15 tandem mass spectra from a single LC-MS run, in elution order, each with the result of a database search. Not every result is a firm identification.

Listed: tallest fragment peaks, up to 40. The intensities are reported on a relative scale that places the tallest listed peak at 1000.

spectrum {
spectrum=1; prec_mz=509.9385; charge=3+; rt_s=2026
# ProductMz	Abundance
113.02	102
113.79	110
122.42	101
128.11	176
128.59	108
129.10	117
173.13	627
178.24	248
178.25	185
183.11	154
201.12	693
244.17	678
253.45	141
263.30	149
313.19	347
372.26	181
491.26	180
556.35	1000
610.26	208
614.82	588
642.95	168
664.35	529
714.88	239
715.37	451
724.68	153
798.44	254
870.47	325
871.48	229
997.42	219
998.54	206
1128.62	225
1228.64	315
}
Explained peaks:
y1-H2O+	129.10
a2+	173.13
b2-H2O+	183.11
b2+	201.12
y2+	244.17
internal PSK	313.19
y3+	372.26
y9-NH3++	491.26
y5+	556.35
y11++	614.82
y12++	664.35
y13++	714.88
b7+	715.37
y8+	870.47
y9+	998.54
y11+	1228.64
Suggested sequence: VTVTEQGEQPSKPK
Confidence: almost certain
PTMs: none

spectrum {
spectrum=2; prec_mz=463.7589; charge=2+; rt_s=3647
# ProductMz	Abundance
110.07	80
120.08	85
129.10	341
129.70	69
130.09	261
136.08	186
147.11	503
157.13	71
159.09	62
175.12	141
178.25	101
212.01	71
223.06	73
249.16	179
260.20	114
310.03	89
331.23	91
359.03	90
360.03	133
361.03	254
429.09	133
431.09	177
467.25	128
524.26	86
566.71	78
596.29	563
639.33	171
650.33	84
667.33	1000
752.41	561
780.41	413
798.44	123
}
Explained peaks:
imm F	120.08
y1-H2O+	129.10
y1-NH3+	130.09
imm Y	136.08
y1+	147.11
y2+	260.20
y3+	331.23
b3+	467.25
b4+	596.29
a5+	639.33
b5+	667.33
a6+	752.41
b6+	780.41
Suggested sequence: RFYEALK
Confidence: more likely than not

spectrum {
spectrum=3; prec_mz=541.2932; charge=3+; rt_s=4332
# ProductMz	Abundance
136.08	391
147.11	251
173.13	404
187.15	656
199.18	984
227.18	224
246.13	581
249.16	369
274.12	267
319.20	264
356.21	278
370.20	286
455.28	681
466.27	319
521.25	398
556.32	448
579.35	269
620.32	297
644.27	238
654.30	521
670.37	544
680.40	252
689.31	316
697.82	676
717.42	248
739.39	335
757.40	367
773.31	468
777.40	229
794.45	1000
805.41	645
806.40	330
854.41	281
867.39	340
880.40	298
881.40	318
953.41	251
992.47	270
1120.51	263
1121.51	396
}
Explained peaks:
y1+	147.11
y3+	319.20
b3+	356.21
b7-H2O++	370.20
b4+	455.28
y4+	466.27
b5+	556.32
y5+	579.35
b6+	670.37
y6+	680.40
b7-H2O+	739.39
b7+	757.40
y7+	794.45
Suggested sequence: RQAVTNSANTLFATK
Confidence: almost certain
PTMs: none

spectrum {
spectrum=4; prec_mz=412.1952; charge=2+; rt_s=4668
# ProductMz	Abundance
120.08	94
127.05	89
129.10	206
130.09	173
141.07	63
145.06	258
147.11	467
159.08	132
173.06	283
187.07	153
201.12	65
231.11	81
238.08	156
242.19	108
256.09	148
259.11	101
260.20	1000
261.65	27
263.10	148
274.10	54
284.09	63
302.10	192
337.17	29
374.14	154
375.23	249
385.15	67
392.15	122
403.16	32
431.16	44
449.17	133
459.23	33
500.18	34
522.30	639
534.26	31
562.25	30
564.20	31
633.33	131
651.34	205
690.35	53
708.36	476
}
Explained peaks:
imm F	120.08
y1-H2O+	129.10
y1-NH3+	130.09
y1+	147.11
internal DA-CO	159.08
internal DA	187.07
y2-H2O+	242.19
y2+	260.20
y4++	261.65
internal FD	263.10
a3+	274.10
b3-H2O+	284.09
b3+	302.10
y3+	375.23
b4-H2O+	431.16
b4+	449.17
y4+	522.30
b5+	564.20
y6-H2O+	690.35
y6+	708.36
Suggested sequence: DDAFDLK
Confidence: less likely
Also possible: DDFADLK [less likely]
The peaks leave doubt about the order of one residue pair.

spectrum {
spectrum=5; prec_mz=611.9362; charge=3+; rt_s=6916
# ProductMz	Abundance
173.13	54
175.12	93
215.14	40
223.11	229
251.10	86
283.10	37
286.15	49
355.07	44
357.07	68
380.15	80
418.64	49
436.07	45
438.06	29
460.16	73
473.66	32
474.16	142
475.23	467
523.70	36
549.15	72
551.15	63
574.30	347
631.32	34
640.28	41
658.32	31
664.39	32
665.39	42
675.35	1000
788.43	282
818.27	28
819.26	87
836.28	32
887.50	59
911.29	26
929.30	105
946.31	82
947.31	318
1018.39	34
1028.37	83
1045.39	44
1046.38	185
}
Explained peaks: -
Suggested sequence: not identified

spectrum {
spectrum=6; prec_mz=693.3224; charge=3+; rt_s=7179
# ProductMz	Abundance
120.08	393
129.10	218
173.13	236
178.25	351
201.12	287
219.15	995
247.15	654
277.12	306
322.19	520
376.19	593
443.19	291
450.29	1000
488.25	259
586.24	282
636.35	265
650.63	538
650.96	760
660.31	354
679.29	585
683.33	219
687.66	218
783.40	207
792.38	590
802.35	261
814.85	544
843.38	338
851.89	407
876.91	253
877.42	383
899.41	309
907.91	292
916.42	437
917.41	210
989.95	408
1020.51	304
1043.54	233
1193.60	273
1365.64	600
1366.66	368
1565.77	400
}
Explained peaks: -
Suggested sequence: unassigned

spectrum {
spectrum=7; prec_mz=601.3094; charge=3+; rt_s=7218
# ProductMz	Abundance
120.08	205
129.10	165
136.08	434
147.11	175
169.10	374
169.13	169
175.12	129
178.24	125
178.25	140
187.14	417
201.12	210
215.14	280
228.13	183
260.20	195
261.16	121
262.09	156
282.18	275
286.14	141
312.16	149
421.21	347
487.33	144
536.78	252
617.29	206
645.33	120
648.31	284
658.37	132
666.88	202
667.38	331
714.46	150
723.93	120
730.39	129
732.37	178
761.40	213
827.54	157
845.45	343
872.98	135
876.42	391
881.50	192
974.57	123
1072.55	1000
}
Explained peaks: -
Suggested sequence: none found

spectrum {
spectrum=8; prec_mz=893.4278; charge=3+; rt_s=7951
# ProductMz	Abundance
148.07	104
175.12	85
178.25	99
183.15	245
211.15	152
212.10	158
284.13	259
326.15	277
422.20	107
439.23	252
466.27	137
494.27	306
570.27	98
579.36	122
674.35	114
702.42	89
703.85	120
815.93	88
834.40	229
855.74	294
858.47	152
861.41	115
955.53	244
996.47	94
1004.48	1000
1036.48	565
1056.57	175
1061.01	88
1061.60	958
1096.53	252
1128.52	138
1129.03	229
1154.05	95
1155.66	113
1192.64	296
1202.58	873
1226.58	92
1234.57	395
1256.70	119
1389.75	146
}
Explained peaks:
y1+	175.12
a2+	183.15
b2+	211.15
a5+	466.27
b5+	494.27
y23+++	855.74
y18-CH4SO++	1004.48
y18++	1036.48
y20++	1128.52
y20++ 13C	1129.03
y22-CH4SO++	1202.58
y22++	1234.57
Suggested sequence: LPPDAIPGNFADREC[Carbamidomethyl]LLGM[Oxidation]EFSGR
Confidence: about even

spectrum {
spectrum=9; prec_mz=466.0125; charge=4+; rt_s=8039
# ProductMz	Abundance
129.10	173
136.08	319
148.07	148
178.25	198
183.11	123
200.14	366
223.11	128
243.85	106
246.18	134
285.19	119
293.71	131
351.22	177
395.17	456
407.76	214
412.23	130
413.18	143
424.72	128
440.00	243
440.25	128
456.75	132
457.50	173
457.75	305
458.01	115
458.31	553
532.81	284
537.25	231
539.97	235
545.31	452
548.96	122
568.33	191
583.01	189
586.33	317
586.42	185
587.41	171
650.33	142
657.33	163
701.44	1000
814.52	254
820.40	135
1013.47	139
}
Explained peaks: -
Suggested sequence: unknown

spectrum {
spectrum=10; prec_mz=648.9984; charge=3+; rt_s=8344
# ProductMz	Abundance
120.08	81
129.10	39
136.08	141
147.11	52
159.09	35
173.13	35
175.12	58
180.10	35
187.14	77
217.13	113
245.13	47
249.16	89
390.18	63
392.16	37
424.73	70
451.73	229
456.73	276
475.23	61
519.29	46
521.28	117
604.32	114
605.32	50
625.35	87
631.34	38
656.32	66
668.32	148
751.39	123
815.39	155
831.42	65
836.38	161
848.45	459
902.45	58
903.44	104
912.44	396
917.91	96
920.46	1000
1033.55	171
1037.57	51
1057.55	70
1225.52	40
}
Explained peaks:
imm F	120.08
imm Y	136.08
y1+	175.12
internal PF-CO	217.13
internal PF	245.13
internal PFM[Oxidation]	392.16
y7-CH4SO++	424.73
b7-H2O++	451.73
y7++	456.73
y4+	521.28
y5-CH4SO+	604.32
b5-NH3+	625.35
y5+	668.32
y6-CH4SO+	751.39
y6+	815.39
y7-CH4SO+	848.45
b7-H2O+	902.45
b7-NH3+	903.44
y7+	912.44
b7+	920.46
b8+	1033.55
Suggested sequence: QFRPLYDIPFM[Oxidation]FQAR
Confidence: highly likely
PTMs: oxidation on M11

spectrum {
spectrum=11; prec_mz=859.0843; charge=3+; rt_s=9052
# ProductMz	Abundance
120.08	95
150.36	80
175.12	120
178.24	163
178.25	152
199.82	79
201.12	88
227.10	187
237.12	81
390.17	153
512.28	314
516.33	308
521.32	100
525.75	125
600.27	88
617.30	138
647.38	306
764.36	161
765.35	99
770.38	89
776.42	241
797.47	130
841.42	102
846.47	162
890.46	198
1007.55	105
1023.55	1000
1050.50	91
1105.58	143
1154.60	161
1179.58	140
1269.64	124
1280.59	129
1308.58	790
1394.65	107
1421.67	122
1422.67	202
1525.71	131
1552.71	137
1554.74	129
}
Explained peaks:
b2-NH3++	120.08
internal PE	227.10
internal PEY	390.17
y8++	512.28
b4+	516.33
y4+	521.32
b8++	525.75
internal PEYLN	617.30
b5+	647.38
b6+	776.42
y6+	797.47
b7+	890.46
y8+	1023.55
b8+	1050.50
y9+	1154.60
a10+	1280.59
b10+	1308.58
b11+	1421.67
b11+ 13C	1422.67
b12+	1552.71
Suggested sequence: RVFIMENC[Carbamidomethyl]EELMPEYLNFIK
Confidence: highly likely
PTMs: carbamidomethylation on C8

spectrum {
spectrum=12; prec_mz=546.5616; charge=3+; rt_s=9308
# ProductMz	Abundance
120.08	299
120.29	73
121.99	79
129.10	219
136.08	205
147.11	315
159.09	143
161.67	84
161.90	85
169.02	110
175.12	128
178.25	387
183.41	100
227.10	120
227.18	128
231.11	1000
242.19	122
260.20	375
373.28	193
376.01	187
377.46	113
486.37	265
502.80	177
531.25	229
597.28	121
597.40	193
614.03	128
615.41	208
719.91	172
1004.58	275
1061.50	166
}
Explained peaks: -
Suggested sequence: unassigned

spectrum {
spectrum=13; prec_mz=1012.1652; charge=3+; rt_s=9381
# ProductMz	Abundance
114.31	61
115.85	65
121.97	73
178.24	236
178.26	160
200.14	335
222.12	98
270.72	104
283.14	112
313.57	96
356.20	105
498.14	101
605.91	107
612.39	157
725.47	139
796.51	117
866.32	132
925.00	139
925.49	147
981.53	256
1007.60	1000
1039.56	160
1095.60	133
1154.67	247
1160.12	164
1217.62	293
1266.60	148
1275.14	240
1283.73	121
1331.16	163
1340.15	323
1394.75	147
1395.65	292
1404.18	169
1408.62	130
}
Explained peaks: -
Suggested sequence: unknown

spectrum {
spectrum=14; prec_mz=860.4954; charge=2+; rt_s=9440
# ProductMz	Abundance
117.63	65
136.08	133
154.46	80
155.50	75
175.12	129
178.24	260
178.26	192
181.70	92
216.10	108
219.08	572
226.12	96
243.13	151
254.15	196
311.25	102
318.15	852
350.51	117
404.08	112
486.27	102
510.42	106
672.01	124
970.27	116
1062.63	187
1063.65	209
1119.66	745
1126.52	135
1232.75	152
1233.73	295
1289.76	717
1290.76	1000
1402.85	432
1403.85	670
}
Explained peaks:
imm Y	136.08
y1+	175.12
b2+	219.08
b3-CH4SO+	254.15
b3+	318.15
y10+	1062.63
y11+	1119.66
y12+	1232.75
y13+	1289.76
y13+ 13C	1290.76
y14+	1402.85
y14+ 13C	1403.85
Suggested sequence: M[Oxidation]AVLGLGGGLLTAYLVR
Confidence: highly likely
PTMs: oxidation on M1

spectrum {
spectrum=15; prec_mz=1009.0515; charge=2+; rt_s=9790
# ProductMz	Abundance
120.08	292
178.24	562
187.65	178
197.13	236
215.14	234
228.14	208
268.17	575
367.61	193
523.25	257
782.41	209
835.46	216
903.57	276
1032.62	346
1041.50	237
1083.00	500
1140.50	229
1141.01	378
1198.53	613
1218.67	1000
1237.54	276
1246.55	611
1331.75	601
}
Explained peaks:
imm F	120.08
internal TL-H2O	197.13
internal TL	215.14
internal LN	228.14
b3-H2O+	268.17
b8-NH3+	782.41
y8+	903.57
y9+	1032.62
y11+	1218.67
y12+	1331.75
Suggested sequence: ATLGNTQLGEEVLNFLVAK
Confidence: about even

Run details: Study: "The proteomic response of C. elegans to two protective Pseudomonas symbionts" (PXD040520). Sample from Caenorhabditis elegans. The sample: material: whole body; genotype: wild type; treatment: Pseudomonas lurida MYb11; time: 12 h post L4 (young adult); medium: peptone-free medium plates. The digestion used trypsin. The instrument in this experiment was Orbitrap Fusion Lumos; ions were fragmented by HCD.